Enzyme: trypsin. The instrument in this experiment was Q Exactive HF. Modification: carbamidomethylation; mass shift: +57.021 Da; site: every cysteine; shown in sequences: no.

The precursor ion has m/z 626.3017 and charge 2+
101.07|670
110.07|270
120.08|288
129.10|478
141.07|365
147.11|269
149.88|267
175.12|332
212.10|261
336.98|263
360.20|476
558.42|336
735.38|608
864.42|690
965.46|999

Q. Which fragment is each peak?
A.
175.12,y1 +R
360.20,y3 +GQ
735.38,y6 +EFV
864.42,y7 +E
965.46,y8 +T
141.07,b2-H2O
101.07,Q immonium
120.08,F immonium

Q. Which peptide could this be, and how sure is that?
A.
* GTQTEEFVGQR	0.99

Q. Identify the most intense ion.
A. The m/z 965.46 peak is y8, meaning the last 8 residues (TEEFVGQR), charge 1+.

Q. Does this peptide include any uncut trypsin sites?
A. No site was missed.

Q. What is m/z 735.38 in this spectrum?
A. m/z 735.38 is assigned as y6, that is, the last 6 residues (EFVGQR), charge 1+.